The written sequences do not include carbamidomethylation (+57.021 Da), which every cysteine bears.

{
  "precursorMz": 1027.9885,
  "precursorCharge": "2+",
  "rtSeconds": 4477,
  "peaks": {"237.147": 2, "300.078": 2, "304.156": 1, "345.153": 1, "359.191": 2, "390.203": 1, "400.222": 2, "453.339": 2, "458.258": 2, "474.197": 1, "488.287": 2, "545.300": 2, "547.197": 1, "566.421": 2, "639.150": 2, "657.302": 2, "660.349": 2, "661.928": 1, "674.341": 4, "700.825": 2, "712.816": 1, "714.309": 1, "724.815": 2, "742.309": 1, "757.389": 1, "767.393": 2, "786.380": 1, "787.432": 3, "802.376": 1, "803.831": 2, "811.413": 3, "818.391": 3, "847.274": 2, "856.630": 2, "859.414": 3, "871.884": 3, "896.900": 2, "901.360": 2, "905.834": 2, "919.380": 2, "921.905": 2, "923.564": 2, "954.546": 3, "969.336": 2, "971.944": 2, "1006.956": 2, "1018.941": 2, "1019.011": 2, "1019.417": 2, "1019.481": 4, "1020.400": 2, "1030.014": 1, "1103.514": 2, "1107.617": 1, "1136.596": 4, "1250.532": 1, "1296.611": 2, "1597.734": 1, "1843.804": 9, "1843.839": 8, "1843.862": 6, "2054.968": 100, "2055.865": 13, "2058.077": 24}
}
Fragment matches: y4 = 488.287; y5 +G = 545.300; y6 +E = 674.341; y7 +L = 787.432; y10 +TTF = 1136.596; y11 +C = 1296.611; y14 +DDA = 1597.734; y17 2+ +TGS = 921.905; b5 = 458.258; b9 = 919.380; b9-H2O = 901.360; b12-H2O = 1250.532; prec-NH3 2+ = 1019.481; prec = 2054.968
Interpretation: LVTGSDDACTTFLEGPPFK (prob. 90%)
Modified residues: only the fixed ones
Mass error: -2.0 ppm
Explained intensity: 49%

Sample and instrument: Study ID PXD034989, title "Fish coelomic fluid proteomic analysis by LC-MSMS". The proteins were cleaved with trypsin. Acquired on timsTOF Pro.